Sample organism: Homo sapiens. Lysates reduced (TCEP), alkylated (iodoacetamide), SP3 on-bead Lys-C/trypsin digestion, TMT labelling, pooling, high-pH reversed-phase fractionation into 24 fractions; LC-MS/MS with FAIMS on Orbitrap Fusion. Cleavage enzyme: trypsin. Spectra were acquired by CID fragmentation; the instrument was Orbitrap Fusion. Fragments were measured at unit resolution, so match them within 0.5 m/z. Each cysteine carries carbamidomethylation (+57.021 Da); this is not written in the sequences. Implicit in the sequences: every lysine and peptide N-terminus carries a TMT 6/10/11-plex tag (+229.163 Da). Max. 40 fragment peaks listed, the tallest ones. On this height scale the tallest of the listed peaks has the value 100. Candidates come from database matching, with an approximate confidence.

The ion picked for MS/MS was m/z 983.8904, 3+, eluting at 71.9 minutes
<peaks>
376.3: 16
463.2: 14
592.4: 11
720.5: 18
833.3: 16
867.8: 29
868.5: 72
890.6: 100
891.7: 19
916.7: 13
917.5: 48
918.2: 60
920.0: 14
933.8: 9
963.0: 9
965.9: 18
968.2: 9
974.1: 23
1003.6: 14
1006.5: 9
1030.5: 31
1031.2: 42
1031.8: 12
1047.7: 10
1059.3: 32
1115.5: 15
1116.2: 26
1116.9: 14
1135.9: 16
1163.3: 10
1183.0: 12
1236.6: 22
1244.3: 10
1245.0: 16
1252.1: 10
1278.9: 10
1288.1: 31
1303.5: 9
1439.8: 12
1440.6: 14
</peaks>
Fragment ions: 376.3: y1 +K, 463.2: y2 +S, 592.4: y3 +E, 720.5: y4 +Q, 833.3: y5 +I, 890.6: y6 +G, 1003.6: y7 +L, 1236.6: b10, 867.8: b15 2+, 917.5: b16 2+ +V, 974.1: b17 2+ +L, 1030.5: b18 2+ +L, 1059.3: b19 2+ +G, 1115.5: b20 2+ +I, 1244.3: b22 2+ +QE, 1288.1: b23 2+ +S, 1278.9: b23-H2O 2+ or y23-NH3 2+, 891.7: y6 iso1
Proposed peptide: FLGATTDTTVLEANAVLLGIQESK (confidence 0.90)
Modifications: only the fixed ones
Elemental formula: C126[13C]8H223N29[15N]2O42
Theoretical neutral mass: 2948.6476 Da
Explained intensity: 53%
Backbone bonds with an ion: 10 of 23
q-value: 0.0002
Protein: Small ribosomal subunit protein bS1m (MRPS28, Q9Y2Q9)
Species: Homo sapiens
Precursor neutral mass: 2948.649 Da